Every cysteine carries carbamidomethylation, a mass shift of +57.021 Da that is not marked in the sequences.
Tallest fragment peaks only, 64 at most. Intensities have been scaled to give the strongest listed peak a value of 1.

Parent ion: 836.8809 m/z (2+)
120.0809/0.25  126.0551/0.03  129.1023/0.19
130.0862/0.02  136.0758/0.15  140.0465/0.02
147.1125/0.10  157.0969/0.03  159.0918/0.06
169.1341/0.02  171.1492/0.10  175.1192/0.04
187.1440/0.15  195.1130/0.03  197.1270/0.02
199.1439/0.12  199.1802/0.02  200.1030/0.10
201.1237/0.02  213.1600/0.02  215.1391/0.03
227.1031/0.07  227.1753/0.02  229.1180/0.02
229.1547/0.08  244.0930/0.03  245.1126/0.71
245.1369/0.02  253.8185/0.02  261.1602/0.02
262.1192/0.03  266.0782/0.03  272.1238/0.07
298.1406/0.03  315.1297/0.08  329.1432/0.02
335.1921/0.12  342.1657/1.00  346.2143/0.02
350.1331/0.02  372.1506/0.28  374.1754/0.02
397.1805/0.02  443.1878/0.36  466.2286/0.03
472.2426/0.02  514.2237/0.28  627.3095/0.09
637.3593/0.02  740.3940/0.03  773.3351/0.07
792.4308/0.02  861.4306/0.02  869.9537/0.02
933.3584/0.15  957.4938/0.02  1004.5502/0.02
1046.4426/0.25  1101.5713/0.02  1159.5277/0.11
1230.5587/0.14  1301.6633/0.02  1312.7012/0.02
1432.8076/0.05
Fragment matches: 147.1125 = y1 +K | 335.1921 = y3 +ST | 466.2286 = y4 +M | 773.3351 = y6 +CF | 933.3584 = y7 +C | 1046.4426 = y8 +L | 1159.5277 = y9 +I | 1230.5587 = y10 +A | 200.1030 = b2 +[Carbamyl]-GV | 315.1297 = b3 +D | 372.1506 = b4 +G | 443.1878 = b5 +A | 514.2237 = b6 +A | 627.3095 = b7 +I | 740.3940 = b8 +L | 129.1023 = y1-18 | 130.0862 = y1-17 | 199.1802 = int(IL-28) | 227.1753 = int(IL) | 244.0930 = int(DGA) | 272.1238 = int(VDG) | 120.0809 = imm F
Proposed peptide: [Carbamyl]-GVDGAAILCCFMSTK [high, 90%]
Mods: carbamylation on the N-terminus; Chemical formula: C69H113N19O23S3; Mass error: +3.2 ppm; Intensity explained: 46%; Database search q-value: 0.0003; Protein: TIR domain-containing protein (NEMVEDRAFT_v1g243976, A7SAI7); Taxon: Nematostella vectensis; Measured neutral mass: 1671.747 Da; Residues whose order the peaks leave open: G1-V2, C10-F11, S13-T14

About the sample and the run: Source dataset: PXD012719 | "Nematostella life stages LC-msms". This sample is of Nematostella vectensis origin. Digestion was done with trypsin. The spectra come from Q Exactive, and fragmentation was by HCD.